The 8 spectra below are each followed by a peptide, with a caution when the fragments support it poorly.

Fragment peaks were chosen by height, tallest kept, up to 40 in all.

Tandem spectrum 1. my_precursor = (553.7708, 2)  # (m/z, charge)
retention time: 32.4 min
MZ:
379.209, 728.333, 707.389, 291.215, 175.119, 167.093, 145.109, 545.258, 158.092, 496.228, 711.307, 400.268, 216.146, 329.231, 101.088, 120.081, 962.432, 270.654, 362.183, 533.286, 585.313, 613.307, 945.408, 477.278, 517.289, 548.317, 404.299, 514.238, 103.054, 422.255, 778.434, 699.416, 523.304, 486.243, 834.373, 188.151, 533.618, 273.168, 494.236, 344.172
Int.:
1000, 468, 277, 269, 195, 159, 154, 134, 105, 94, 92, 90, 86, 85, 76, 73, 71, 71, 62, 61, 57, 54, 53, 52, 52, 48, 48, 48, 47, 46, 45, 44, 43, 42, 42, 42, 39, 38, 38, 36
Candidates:
- (itraq4)-QD(-h2o)GSVDFGR	tentative
- (itraq4)-QDGS(-h2o)VDFGR	doubtful
The peaks do not settle the modification site.
Precursor neutral mass: 1105.527 Da
Assignments (first sequence): immonium F (120.081) | whole tag (145.109) | y1-NH3 (158.092) | y1 (175.119) | b1 (273.168) | y3-NH3 (362.183) | y3 (379.209) | a4 (486.243) | y4 (494.236) | b4-H2O (496.228) | b4 (514.238) | precursor-NH3++ (545.258) | a5 (585.313) | b5 (613.307) | b6-NH3 (711.307) | b6 (728.333) | y8 (834.373)

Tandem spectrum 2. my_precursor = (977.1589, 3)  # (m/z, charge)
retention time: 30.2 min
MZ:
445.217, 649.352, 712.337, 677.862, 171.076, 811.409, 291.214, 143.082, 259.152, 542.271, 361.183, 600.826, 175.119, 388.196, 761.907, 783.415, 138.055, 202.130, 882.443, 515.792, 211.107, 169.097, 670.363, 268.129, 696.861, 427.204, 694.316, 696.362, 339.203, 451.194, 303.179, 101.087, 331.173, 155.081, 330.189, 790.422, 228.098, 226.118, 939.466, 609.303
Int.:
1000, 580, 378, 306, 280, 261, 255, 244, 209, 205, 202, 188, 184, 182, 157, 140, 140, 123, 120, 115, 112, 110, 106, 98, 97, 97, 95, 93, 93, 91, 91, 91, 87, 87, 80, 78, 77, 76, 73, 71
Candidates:
- (itraq4)-GEGGPP(ox)GVAGPP(ox)GGSGPAGPP(ox)GP(ox)QGVK(itraq4)GER	leaning
Precursor neutral mass: 2928.455 Da
Assignments: internal-P(ox)G-CO (143.082) | internal-GP (155.081) | internal-PA (169.097) | internal-P(ox)G (171.076) | y1 (175.119) | b1 (202.130) | internal-PP(ox) (211.107) | internal-AGP (226.118) | internal-P(ox)GG (228.098) | internal-GPP(ox) (268.129) | a2 (303.179) | b2 (331.173) | y3 (361.183) | b3 (388.196) | b4-H2O (427.204) | b4 (445.217) | y8++ (515.792) | b5 (542.271) | y10++ (600.826) | y11++ (649.352) | y12++ (677.862) | b7 (712.337) | y14++ (761.907) | a8 (783.415) | y15++ (790.422) | b8 (811.409) | b9 (882.443) | b10 (939.466)

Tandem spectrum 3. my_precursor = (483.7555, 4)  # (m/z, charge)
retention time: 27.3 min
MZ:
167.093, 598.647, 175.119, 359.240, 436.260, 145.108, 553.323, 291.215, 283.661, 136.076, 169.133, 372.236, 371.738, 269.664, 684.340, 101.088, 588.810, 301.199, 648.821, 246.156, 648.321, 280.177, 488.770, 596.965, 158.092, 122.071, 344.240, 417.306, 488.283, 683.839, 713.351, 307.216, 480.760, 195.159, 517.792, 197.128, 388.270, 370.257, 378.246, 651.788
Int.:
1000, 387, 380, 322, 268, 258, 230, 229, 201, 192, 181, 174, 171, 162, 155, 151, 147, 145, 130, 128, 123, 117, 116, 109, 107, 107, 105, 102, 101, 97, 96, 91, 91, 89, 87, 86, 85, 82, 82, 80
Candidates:
- (itraq4)-K(itraq4)PVEEYANC(cam)H(cam)LAR	fairly confident
PTMs: an iTRAQ 4-plex tag on the N-terminus, an iTRAQ 4-plex tag on K1, carbamidomethylation on C9 and carbamidomethylation on H10
Precursor neutral mass: 1930.993 Da
Assignments: immonium Y (136.076) | whole tag (145.108) | y1-NH3 (158.092) | y1 (175.119) | y2 (246.156) | b3++ (307.216) | y3 (359.240) | b4++ (371.738) | b1 (417.306) | b5++ (436.260) | b6++ (517.792) | y4 (553.323) | y5 (713.351)

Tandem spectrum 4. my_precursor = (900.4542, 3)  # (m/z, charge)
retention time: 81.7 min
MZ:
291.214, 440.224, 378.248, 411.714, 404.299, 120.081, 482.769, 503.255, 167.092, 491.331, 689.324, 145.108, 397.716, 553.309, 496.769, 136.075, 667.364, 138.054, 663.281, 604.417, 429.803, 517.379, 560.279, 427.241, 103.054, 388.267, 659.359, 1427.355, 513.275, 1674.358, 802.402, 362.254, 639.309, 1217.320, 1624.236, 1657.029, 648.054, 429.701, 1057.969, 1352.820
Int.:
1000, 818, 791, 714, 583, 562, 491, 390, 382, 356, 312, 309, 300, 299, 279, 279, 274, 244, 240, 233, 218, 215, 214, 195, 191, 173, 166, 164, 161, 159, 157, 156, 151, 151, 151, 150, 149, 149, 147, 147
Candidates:
- (itraq4)-EVGTPH(cam)GIILDSVDAAFIC(cam)PGSSR	tentative
Precursor neutral mass: 2698.341 Da
Assignments: immonium F (120.081) | whole tag (145.108) | b6++ (411.714) | b7++ (440.224) | b8++ (496.769) | y5 (503.255) | b4-H2O (513.275) | b9++ (553.309) | y6 (663.281) | b11++ (667.364)

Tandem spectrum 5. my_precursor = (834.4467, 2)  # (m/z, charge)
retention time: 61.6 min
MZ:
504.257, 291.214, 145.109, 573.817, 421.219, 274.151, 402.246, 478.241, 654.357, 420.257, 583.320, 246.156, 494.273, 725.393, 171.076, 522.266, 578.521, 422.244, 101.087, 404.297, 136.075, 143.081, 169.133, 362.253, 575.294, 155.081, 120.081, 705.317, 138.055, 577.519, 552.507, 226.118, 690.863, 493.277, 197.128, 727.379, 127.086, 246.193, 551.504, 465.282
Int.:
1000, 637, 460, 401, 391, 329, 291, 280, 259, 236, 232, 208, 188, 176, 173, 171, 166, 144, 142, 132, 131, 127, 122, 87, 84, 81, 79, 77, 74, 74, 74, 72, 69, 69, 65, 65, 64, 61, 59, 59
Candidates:
- (itraq4)-EFTPPVQAAYQ(deam)K(itraq4)	confident
PTMs: an iTRAQ 4-plex tag on the N-terminus, deamidation on Q11 and an iTRAQ 4-plex tag on K12
Precursor neutral mass: 1666.879 Da
Assignments: immonium F (120.081) | immonium Y (136.075) | internal-AA (143.081) | whole tag (145.109) | internal-PV-CO (169.133) | internal-PV (197.128) | a1 (246.156) | b1 (274.151) | y1 (291.214) | y2-H2O (402.246) | y2 (420.257) | b2 (421.219) | internal-PPVQA (493.277) | a3 (494.273) | b3-H2O (504.257) | b3 (522.266) | y9++ (573.817) | y3 (583.320) | y4 (654.357) | y5 (725.393)

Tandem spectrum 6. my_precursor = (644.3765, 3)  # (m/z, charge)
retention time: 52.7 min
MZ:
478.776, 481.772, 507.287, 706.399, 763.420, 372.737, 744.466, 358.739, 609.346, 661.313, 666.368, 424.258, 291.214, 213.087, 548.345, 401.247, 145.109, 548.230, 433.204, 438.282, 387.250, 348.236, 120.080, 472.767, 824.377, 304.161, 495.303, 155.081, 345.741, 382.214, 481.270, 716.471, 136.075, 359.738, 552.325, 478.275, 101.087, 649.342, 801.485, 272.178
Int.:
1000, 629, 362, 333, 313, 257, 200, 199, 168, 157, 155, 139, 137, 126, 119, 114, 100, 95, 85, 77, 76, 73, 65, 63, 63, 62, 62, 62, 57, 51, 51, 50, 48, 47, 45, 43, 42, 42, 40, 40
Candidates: no peptide assigned
Precursor neutral mass: 1930.108 Da

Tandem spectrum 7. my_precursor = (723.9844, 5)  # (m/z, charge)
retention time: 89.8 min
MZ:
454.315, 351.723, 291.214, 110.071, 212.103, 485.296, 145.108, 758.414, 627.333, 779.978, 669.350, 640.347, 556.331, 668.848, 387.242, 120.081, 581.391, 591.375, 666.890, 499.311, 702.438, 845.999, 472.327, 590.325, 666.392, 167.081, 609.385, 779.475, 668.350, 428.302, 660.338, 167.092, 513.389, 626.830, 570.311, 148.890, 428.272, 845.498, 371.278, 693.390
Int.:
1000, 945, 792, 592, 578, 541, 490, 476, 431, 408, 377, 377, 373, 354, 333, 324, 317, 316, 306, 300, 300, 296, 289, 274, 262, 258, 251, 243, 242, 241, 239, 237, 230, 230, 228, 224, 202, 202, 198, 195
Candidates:
- (itraq4)-IITHPNFN(deam)GNTLDNDIM(ox)LIK(itraq4)LSSPATLNSR with an M+1 precursor	tentative
- (itraq4)-IITHPNFNGNTLDN(deam)DIM(ox)LIK(itraq4)LSSPATLNSR with an M+1 precursor	doubtful
- (itraq4)-IITHPN(deam)FNGNTLDNDIM(ox)LIK(itraq4)LSSPATLNSR with an M+1 precursor	doubtful
- (itraq4)-IITHPNFNGN(deam)TLDNDIM(ox)LIK(itraq4)LSSPATLNSR with an M+1 precursor	doubtful
Precursor neutral mass: 3614.886 Da (M+1 peak)
Assignments (first sequence): immonium H (110.071) | immonium F (120.081) | whole tag (145.108) | b2 (371.278) | b3-H2O (454.315) | b3 (472.327) | b9++ (570.311) | a4 (581.391) | y5 (590.325) | b4-H2O (591.375) | b4 (609.385) | b10++ (627.333) | b11-H2O++ (668.848) | b11-H2O++ iso1 (669.350) | y7 (758.414) | y14++ (845.999)

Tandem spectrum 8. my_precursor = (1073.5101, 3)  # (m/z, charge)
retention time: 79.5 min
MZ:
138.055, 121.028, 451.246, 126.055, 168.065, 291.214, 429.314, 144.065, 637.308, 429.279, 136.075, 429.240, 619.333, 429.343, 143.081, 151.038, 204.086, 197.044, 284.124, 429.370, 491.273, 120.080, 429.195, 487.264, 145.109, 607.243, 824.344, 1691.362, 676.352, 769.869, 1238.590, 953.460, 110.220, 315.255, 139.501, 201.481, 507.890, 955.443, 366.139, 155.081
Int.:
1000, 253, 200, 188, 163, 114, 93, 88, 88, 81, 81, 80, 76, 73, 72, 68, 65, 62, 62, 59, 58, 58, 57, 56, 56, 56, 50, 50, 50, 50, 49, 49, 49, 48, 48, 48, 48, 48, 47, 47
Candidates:
- (itraq4)-AAFGQGSGPIM(ox)LDEVQC(cam)TGTEASLADC(cam)K(itraq4) with an M+1 precursor	tentative
- (itraq4)-AAFGQGSGP(ox)IMLDEVQC(cam)TGTEASLADC(cam)K(itraq4) with an M+1 precursor	doubtful
The peaks do not settle the modification site.
Precursor neutral mass: 3217.508 Da (M+1 peak)
Assignments (first sequence): immonium F (120.080) | whole tag (145.109) | y1 (291.214) | y2 (451.246) | b4 (491.273) | b5 (619.333) | y4 (637.308) | b6 (676.352)

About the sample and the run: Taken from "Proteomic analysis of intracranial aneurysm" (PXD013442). The analysed material came from Homo sapiens. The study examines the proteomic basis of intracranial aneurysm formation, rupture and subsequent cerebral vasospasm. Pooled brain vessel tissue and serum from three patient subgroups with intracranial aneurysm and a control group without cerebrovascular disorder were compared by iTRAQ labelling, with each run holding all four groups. Experimental condition: material: brain vessel tissue; groups in itraq mix: control and three intracranial aneurysm subgroups (pooled). The digest was prepared with trypsin. Mass spectrometer: LTQ Orbitrap. Fragmentation method: HCD.